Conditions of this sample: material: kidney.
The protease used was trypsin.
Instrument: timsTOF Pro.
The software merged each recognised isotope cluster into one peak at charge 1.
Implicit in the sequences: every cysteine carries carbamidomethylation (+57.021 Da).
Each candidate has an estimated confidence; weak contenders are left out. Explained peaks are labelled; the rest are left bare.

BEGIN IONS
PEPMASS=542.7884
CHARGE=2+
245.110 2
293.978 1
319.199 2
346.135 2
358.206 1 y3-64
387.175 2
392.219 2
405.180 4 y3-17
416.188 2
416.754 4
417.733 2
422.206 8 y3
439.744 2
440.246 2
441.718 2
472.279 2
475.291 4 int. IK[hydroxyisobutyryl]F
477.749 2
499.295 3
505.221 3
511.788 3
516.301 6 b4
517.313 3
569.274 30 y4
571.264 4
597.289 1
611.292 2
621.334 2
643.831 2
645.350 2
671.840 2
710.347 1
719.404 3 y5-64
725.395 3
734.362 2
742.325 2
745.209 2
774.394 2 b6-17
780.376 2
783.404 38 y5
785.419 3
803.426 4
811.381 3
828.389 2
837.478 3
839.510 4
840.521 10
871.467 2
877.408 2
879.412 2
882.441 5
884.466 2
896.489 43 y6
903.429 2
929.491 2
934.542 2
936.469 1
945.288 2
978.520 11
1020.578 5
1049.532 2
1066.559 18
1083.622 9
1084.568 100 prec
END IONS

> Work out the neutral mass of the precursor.
Evaluating 2 × (m/z − 1.00728) gives 1083.562 Da.

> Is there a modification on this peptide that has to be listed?
Yes; hydroxyisobutyrylation on K4 and oxidation on M7.

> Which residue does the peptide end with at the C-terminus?
Lysine, written K.

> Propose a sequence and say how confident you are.
- STIK[hydroxyisobutyryl]FQM[Oxidation]K (highly likely)

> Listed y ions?
y3, y4, y5 and y6.

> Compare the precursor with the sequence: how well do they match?
The deviation from the calculated m/z of 542.7890 is -1.1 ppm.

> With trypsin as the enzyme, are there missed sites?
Zero missed sites.

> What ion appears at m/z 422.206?
The ion observed at m/z 422.206 is y3. It represents the last 3 residues (QMK), charge 1+.